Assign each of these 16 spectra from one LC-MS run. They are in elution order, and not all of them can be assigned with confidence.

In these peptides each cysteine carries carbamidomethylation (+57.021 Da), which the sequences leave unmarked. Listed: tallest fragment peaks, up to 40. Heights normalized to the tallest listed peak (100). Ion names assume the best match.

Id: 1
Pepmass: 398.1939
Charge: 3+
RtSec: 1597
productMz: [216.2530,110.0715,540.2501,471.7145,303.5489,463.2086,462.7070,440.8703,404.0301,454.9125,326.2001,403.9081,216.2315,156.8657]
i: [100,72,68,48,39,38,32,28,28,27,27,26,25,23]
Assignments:
mz,ion
471.7145,y8^2+
540.2501,b5
462.7070,y8-H2O^2+
463.2086,y8-NH3^2+
110.0715,immonium H
Possible sequences: {"LHSSDIKDMF": 0.40, "other": 0.60}
Measured neutral mass: 1191.560 Da

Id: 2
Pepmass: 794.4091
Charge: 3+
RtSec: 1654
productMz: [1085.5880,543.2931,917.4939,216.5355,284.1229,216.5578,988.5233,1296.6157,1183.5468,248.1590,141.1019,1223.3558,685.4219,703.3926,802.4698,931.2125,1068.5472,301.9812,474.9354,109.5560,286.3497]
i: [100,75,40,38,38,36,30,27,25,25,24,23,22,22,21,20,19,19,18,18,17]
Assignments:
mz,ion
1085.5880,y10
1183.5468,b10
1296.6157,b11 +L
543.2931,b5-H2O
917.4939,b17-NH3^2+
Possible sequences: {"GIRFSDFQMTLSGILLAFSFM": 0.25, "other": 0.75}
Measured neutral mass: 2380.205 Da

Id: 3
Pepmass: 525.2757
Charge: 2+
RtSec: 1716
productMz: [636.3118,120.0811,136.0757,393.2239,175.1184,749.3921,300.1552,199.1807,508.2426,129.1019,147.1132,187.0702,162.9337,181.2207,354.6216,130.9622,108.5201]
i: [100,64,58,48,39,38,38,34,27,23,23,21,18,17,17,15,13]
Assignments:
mz,ion
175.1184,y1 +R
393.2239,y3 +AF
508.2426,y4 +D
636.3118,y5 +Q
749.3921,y6 +I
187.0702,b2 +AD
300.1552,b3 +L
120.0811,immonium F
Possible sequences: {"ADLIQDAFR with an M+1 precursor": 0.99}
Calculated mass: 1047.5349 Da | Measured neutral mass: 1048.537 Da (M+1 peak)

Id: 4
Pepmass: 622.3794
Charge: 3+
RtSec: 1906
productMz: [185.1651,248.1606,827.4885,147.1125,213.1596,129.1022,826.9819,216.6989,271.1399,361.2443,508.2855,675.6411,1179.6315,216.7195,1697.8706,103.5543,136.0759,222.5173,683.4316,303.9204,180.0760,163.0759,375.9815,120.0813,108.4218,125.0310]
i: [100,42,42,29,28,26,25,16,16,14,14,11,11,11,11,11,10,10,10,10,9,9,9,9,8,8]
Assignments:
mz,ion
147.1125,y1 +K
248.1606,y2 +T
361.2443,y3 +I
826.9819,y15^2+
213.1596,b2 +IV
129.1022,y1-H2O
185.1651,a2
271.1399,internal-VGN
827.4885,y15^2+ M+1
Possible sequences: {"IVGNVLNRPIDSLLITK": 0.90}
Calculated mass: 1864.1146 Da | Precursor error: +1.0 ppm | Measured neutral mass: 1864.116 Da

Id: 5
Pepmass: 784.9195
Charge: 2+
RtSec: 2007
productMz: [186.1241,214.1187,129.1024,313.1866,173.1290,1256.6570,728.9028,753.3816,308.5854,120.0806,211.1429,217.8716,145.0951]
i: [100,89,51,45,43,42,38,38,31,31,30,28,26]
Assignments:
mz,ion
753.3816,y6
1256.6570,y10
214.1187,b2 +NV
313.1866,b3 +V
129.1024,y1-H2O
186.1241,a2
Possible sequences: {"NVVLNYLSNEYLK": 0.90}
Calculated mass: 1567.8246 Da | Precursor error: -0.1 ppm | Measured neutral mass: 1567.824 Da

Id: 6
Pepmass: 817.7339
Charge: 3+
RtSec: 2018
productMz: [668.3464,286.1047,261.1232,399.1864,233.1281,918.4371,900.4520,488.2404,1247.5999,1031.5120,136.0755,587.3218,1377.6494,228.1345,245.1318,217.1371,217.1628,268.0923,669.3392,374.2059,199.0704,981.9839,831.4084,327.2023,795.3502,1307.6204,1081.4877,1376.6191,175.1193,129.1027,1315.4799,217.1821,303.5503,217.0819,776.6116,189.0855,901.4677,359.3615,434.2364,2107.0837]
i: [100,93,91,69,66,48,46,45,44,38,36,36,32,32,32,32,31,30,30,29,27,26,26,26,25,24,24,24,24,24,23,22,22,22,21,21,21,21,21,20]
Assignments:
mz,ion
175.1193,y1 +R
434.2364,y4 +TAS
668.3464,y6 +PH
831.4084,y7 +Y
918.4371,y8 +S
1031.5120,y9 +I
1247.5999,y11 +TD
1376.6191,y12 +E
981.9839,y17^2+
217.0819,b2 +DT
488.2404,b5 +SLA
199.0704,b2-H2O
286.1047,b3-H2O
399.1864,b4-H2O
189.0855,a2
228.1345,internal-IN
233.1281,internal-PY-CO
261.1232,internal-PY
327.2023,internal-INV
374.2059,internal-PYI
587.3218,internal-PYINV
136.0755,immonium Y
Possible sequences: {"DTSLAPYINVETDISYPHTASR with an M+1 precursor": 0.90}
Calculated mass: 2449.1761 Da | Measured neutral mass: 2450.180 Da (M+1 peak)

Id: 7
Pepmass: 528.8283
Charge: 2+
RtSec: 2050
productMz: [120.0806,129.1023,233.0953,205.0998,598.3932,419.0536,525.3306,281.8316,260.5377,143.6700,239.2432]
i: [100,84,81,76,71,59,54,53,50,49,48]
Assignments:
mz,ion
598.3932,y5
129.1023,y1-H2O
Possible sequences: {"KSIELQLPK with an M+1 precursor": 0.60, "other": 0.40}
Measured neutral mass: 1055.642 Da (M+1 peak)

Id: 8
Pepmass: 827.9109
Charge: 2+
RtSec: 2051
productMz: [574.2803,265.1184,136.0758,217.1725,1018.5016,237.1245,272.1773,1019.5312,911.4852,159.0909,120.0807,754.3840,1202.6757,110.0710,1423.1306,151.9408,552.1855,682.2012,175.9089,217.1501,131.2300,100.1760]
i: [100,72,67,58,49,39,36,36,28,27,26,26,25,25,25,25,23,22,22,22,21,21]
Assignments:
mz,ion
574.2803,y5
1018.5016,y9
265.1184,b2 +TY
237.1245,a2
120.0807,immonium F
136.0758,immonium Y
Possible sequences: {"TYVCLPSFIPDSQK": 0.50, "other": 0.50}
Measured neutral mass: 1653.807 Da

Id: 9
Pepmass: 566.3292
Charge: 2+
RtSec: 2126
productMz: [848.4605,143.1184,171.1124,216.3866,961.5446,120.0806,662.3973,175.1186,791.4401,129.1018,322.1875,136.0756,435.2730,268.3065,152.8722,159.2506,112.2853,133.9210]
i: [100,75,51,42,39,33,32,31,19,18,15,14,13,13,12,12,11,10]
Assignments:
mz,ion
175.1186,y1 +R
322.1875,y2 +F
435.2730,y3 +L
662.3973,y5 +NI
791.4401,y6 +E
848.4605,y7 +G
961.5446,y8 +L
171.1124,b2 +GL
143.1184,a2
120.0806,immonium F
Possible sequences: {"GLLGENILFR": 0.99}
Calculated mass: 1130.6448 Da | Precursor error: -0.8 ppm | Measured neutral mass: 1130.644 Da

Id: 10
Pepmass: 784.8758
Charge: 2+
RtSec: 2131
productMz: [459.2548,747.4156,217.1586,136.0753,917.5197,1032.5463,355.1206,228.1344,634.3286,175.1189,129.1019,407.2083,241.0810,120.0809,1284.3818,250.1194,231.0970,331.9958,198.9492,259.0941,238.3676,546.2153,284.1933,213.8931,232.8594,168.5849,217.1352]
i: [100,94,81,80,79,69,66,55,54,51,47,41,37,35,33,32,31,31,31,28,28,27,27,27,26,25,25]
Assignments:
mz,ion
175.1189,y1 +R
407.2083,y3 +TM
634.3286,y5 +NL
747.4156,y6 +L
917.5197,y8 +GI
1032.5463,y9 +D
259.0941,b2 +EE
241.0810,b2-H2O
355.1206,b3-H2O
231.0970,a2
228.1344,internal-LN
284.1933,internal-GIL
136.0753,immonium Y
Possible sequences: {"EENYDGILNLTMR with an M+1 precursor": 0.99}
Calculated mass: 1566.7348 Da | Measured neutral mass: 1567.737 Da (M+1 peak)

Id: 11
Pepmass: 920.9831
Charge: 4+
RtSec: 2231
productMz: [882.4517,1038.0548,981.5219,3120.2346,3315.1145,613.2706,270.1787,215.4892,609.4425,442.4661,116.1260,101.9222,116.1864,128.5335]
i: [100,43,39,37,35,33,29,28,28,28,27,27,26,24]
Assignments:
mz,ion
613.2706,y5
882.4517,y8 +GIV
981.5219,y9 +V
270.1787,internal-IVG
Possible sequences: {"LINRPTM(ox)LIGADVSHPGIGDLESPSIVGIVSSYEK": 0.55, "other": 0.45}
Measured neutral mass: 3679.903 Da

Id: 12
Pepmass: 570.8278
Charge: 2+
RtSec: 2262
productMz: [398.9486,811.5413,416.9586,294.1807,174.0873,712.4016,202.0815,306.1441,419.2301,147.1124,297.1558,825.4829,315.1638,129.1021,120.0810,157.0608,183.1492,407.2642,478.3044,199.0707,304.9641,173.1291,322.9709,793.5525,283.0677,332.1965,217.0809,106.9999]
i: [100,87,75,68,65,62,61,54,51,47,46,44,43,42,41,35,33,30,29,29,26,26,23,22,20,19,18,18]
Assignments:
mz,ion
147.1124,y1 +K
294.1807,y2 +F
407.2642,y3 +I
478.3044,y4 +A
712.4016,y6 +SF
825.4829,y7 +L
202.0815,b2 +NS
315.1638,b3 +L
129.1021,y1-H2O
297.1558,b3-H2O
174.0873,a2
306.1441,internal-SFA
332.1965,internal-FAI
419.2301,internal-LSFA
120.0810,immonium F
Possible sequences: {"NSLLSFAIFK with an M+1 precursor": 0.99}
Calculated mass: 1138.6386 Da | Measured neutral mass: 1139.641 Da (M+1 peak)

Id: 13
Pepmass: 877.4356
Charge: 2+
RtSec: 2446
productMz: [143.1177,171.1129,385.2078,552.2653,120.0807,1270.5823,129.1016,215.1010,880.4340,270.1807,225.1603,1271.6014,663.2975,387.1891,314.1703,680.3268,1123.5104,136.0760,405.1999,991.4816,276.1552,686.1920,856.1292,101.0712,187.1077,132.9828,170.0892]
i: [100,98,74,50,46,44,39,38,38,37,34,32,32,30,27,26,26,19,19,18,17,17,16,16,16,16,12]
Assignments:
mz,ion
276.1552,y2 +EK
405.1999,y3 +E
552.2653,y4 +F
680.3268,y5 +Q
880.4340,y7 +SI
1123.5104,y9 +DQ
1270.5823,y10 +F
171.1129,b2 +GI
270.1807,b3 +V
385.2078,b4 +D
129.1016,y1-H2O
387.1891,y3-H2O
663.2975,y5-NH3
991.4816,y8-NH3
143.1177,a2
187.1077,internal-VD-CO
215.1010,internal-VD
314.1703,internal-VDV
101.0712,immonium Q
120.0807,immonium F
Possible sequences: {"GIVDVFDQSIQFEEK": 0.99}
Calculated mass: 1752.8570 Da | Precursor error: -0.2 ppm | Measured neutral mass: 1752.857 Da

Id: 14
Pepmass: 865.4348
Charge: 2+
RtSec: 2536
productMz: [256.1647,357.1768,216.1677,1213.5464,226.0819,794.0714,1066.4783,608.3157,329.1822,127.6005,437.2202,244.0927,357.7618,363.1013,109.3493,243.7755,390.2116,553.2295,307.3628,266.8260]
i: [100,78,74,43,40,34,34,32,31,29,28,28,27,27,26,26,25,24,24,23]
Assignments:
mz,ion
390.2116,y4
608.3157,y6 +AF
1066.4783,y10
1213.5464,y11 +F
256.1647,b3 +AAI
Possible sequences: {"AAIIFFDEVDAFGGTR with an M+1 precursor": 0.90}
Calculated mass: 1727.8519 Da | Measured neutral mass: 1728.855 Da (M+1 peak)

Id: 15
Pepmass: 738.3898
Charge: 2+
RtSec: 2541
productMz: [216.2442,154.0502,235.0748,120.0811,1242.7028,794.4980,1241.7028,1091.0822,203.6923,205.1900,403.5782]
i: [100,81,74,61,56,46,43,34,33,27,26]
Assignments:
mz,ion
794.4980,y6
1241.7028,y10
235.0748,b2 +SM(ox)
120.0811,immonium F
1242.7028,y10 M+1
Possible sequences: {"SM(ox)FSNVLFFLVR": 0.60, "other": 0.40}
Measured neutral mass: 1474.765 Da

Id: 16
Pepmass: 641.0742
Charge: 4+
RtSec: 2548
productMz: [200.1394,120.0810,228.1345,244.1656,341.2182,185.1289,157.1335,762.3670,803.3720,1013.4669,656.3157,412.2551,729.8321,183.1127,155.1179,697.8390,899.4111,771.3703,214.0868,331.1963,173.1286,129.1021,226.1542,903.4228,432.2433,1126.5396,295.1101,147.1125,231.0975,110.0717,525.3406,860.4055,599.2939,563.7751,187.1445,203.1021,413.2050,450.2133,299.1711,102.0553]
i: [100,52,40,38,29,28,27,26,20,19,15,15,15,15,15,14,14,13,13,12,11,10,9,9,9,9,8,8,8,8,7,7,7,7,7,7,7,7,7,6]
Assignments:
mz,ion
147.1125,y1 +K
244.1656,y2 +P
331.1963,y3 +S
432.2433,y4 +T
762.3670,y8
899.4111,y9 +H
450.2133,y9^2+
1013.4669,y10 +N
1126.5396,y11 +I
563.7751,y11^2+
599.2939,y12^2+ +A
656.3157,y13^2+ +N
729.8321,y14^2+ +M(ox)
803.3720,y15^2+ +F
903.4228,y17^2+ +SL
228.1345,b2 +NL
341.2182,b3 +L
412.2551,b4 +A
525.3406,b5 +L
129.1021,y1-H2O
226.1542,y2-H2O
697.8390,y14-CH4SO^2+
771.3703,y15-CH4SO^2+
200.1394,a2
157.1335,internal-LA-CO
185.1289,internal-LA
203.1021,internal-TE-CO
231.0975,internal-TE
295.1101,internal-FM(ox)
299.1711,internal-NAI
102.0553,immonium E
110.0717,immonium H
120.0810,immonium F
Possible sequences: {"NLLALTESLFM(ox)NAINHGGSETSPK with an M+1 precursor": 0.99}
Calculated mass: 2559.2639 Da | Measured neutral mass: 2560.268 Da (M+1 peak)

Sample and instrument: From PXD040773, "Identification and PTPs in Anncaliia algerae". Source organism: Anncaliia algerae. The study sought new polar tube proteins of the microsporidian Anncaliia algerae. Polar tubes were purified from germinated spores, and their proteins were extracted in three ways (total extract, SDS extract, and sequential SDS then DTT extract) and identified by LC-MS/MS. The sample: material: purified polar tubes from germinated spores; extract: sequential extract: 2.5% SDS, then 2.5% SDS with 100 mM DTT. The protease used was trypsin. Fragmentation: HCD; instrument: Q Exactive HF.